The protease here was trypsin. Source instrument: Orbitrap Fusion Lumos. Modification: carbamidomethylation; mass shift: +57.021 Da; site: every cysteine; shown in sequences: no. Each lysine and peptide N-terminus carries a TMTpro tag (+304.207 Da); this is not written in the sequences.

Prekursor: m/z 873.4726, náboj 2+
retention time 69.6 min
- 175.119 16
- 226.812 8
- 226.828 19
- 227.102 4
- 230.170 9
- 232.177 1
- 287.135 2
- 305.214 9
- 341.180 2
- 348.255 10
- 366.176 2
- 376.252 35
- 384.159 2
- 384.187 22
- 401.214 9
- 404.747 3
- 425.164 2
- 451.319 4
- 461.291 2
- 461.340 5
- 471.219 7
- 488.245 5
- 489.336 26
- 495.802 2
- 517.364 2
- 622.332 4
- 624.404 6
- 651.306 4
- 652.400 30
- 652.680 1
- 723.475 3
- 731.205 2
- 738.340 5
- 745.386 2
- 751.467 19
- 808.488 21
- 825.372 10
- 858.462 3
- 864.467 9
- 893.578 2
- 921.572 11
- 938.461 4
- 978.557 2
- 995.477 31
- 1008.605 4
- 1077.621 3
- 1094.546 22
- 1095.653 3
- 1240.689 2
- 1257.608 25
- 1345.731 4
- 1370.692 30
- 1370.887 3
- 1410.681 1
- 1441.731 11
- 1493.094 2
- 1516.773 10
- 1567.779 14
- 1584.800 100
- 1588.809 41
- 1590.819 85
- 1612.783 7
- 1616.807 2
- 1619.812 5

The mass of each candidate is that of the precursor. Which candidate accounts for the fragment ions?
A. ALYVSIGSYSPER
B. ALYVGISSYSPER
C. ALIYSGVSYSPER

Candidate B, ALYVGISSYSPER. In terms of matched b and y ions, the counts are 16 for A, 19 for B and 12 for C.

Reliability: confident, 99%
Labelled peaks: 175.119 y1 | 227.102 int. PE | 287.135 y2-17 | 305.214 tag ion | 348.255 a1 | 376.252 b1 | 384.187 y3-17 | 401.214 y3 | 425.164 int. SSYS | 461.340 a2 | 471.219 y4-17 | 488.245 y4 | 489.336 b2 | 624.404 a3 | 651.306 y5 | 652.400 b3 | 723.475 a4 | 738.340 y6 | 751.467 b4 | 808.488 b5 | 825.372 y7 | 864.467 parent-18(2+) | 893.578 a6 | 921.572 b6 | 938.461 y8 | 995.477 y9 | 1008.605 b7 | 1077.621 b8-18 | 1094.546 y10 | 1240.689 b9-18 | 1257.608 y11 | 1345.731 b10 | 1370.692 y12